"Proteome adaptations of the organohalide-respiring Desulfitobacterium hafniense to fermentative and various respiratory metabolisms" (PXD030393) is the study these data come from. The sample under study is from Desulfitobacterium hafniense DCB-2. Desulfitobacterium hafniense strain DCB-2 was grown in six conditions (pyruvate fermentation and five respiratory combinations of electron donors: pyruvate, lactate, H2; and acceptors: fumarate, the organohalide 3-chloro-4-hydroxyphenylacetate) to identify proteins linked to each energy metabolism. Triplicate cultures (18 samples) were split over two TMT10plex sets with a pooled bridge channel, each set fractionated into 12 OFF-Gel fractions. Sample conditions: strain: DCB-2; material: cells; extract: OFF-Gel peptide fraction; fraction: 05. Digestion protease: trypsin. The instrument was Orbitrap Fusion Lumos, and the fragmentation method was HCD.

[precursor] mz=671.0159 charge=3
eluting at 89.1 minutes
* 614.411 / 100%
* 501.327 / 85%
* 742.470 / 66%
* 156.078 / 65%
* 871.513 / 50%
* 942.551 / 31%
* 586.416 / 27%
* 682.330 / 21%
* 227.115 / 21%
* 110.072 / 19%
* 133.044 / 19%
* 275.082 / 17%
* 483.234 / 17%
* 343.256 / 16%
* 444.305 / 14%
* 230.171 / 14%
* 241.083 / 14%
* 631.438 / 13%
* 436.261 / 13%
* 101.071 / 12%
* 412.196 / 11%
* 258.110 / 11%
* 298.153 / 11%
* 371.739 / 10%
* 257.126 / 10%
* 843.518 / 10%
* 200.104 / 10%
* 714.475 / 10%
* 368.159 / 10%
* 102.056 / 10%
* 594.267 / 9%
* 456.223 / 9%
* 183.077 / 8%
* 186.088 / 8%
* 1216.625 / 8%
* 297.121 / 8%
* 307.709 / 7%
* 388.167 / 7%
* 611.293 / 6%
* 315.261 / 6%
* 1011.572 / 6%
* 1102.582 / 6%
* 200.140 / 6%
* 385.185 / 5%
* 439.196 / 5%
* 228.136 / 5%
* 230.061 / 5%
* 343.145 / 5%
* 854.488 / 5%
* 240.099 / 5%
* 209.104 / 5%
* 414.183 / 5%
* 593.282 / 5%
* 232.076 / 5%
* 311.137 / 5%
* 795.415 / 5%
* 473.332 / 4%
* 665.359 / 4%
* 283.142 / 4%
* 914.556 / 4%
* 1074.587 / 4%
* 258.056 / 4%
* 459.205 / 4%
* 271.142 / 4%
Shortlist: {"(+229.16)-LTGLQEAC(+57.02)NLAQANAAH": "99%"}
Mods: a TMT 6/10/11-plex tag on the N-terminus and carbamidomethylation on C8
Chemical formula: C81[13C]4H140N25[15N]O28S
Calculated monoisotopic mass: 2010.0156 Da
Precursor error: +5.1 ppm
Bond coverage: 16 of 16
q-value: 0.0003
Precursor neutral mass: 2010.026 Da
Fragment assignments:
614.411 → b(4)
501.327 → b(3)
742.470 → b(5)
156.078 → y(1)
871.513 → b(6)
942.551 → b(7)
586.416 → a(4)
682.330 → y(7)
227.115 → y(2)
110.072 → imm H
133.044 → imm C(cam)
275.082 → int C(+57.02)N
483.234 → y(5)
343.256 → b(1)
444.305 → b(2)
230.171 → whole tag
101.071 → imm Q
412.196 → y(4)
258.110 → int QE
298.153 → y(3)
257.126 → int ANA
843.518 → a(6)
200.104 → int AQ
714.475 → a(5)
102.056 → imm E
594.267 → y(6)-NH3
186.088 → int AN
1216.625 → b(9)
388.167 → int C(+57.02)NL
611.293 → y(6)
315.261 → a(1)
1102.582 → b(8)
200.140 → int NL-CO
385.185 → int AQAN
228.136 → int NL
854.488 → b(6)-NH3
240.099 → int QE-H2O
209.104 → y(2)-H2O
232.076 → int AC(+57.02)
795.415 → y(8)
473.332 → a(3)
914.556 → a(7)
1074.587 → a(8)
459.205 → int AC(+57.02)NL
271.142 → int AQA